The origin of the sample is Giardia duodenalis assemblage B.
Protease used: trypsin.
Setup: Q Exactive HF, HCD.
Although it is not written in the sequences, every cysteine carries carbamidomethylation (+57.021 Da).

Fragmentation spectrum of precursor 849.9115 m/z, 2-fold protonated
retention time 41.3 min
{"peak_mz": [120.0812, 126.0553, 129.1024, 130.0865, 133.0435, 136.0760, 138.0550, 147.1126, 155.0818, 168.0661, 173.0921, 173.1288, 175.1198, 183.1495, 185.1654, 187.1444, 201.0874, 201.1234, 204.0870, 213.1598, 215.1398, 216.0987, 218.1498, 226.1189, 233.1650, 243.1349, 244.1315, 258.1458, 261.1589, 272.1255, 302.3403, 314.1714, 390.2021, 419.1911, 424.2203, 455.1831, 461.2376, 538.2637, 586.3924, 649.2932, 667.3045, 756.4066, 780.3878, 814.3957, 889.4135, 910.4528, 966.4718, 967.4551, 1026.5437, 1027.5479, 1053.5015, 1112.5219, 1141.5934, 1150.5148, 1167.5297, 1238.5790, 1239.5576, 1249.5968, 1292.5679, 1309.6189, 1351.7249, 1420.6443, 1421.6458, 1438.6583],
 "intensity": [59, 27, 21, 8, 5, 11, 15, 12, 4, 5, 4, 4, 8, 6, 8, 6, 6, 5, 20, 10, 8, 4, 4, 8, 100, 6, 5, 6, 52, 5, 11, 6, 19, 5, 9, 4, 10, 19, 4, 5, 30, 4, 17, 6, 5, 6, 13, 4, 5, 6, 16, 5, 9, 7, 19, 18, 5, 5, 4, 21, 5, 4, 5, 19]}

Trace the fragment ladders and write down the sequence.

The uncharged mass of the precursor at m/z 849.9115 (2+) is 1697.808 Da.

y series, reading in from the C-terminus, initial value water plus a proton (19.018):
y1 147.1126: +128.0948 = K
y3 424.2203: +277.1077 = maybe N + Y; order not shown
y4 538.2637: +114.0434 = N
y5 667.3045: +129.0408 = E
y6 780.3878: +113.0833 = L/I
y7 966.4718: +186.0840 = W
y8 1053.5015: +87.0297 = S
y9 1167.5297: +114.0282 = N
y10 1238.5790: +71.0493 = A
y11 1309.6189: +71.0399 = A
Spacing between the final y ion and MH+: 389.20 = residues left unassigned

b series, N-terminal end first, starting from the mass of a proton (1.007):
b2 261.1589: +260.1516 = maybe F + L/I; order not shown
b3 390.2021: +129.0432 = E
b4 461.2376: +71.0355 = A
b? 1438.6583: +977.4207 = residues left unassigned
From: last b ion; to: whole peptide (MH+ - H2O); difference: 242.15 = maybe K + N; order not shown

Joining the ladders at b 1438.6583 and y 424.2203: 163.06 = Y
Joining the ladders at b 1438.6583 and y 147.1126: 114.05 = N

Reading, N- to C-terminus: (260.1516 Da)EAANSWLENYNK (unresolved stretches are given as masses). L is written for L/I.

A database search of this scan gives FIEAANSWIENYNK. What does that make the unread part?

The gap of 260.1516 is FI, calculated 260.152.
The peptide's calculated mass is 1697.805 Da.

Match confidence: very strong, 99%
Fragment matches:
* 233.1650 = a2
* 120.0812 = F immonium
* 261.1589 = b2
* 667.3045 = y5
* 129.1024 = y1-H2O
* 1309.6189 = y11
* 390.2021 = b3
* 1167.5297 = y9
* 538.2637 = y4
* 1438.6583 = b12
* 1238.5790 = y10
* 780.3878 = y6
* 1053.5015 = y8
* 966.4718 = y7
* 147.1126 = y1
* 136.0760 = Y immonium
* 461.2376 = b4
* 424.2203 = y3
* 130.0865 = y1-NH3
* 215.1398 = int IE-CO
* 1150.5148 = y9-NH3
* 201.0874 = int EA
* 314.1714 = int IEA
* 243.1349 = int IE
* 1421.6458 = b12-NH3
* 244.1315 = y2-NH3
* 649.2932 = y5-H2O
* 272.1255 = int EAA
* 173.0921 = int EA-CO
* 1420.6443 = b12-H2O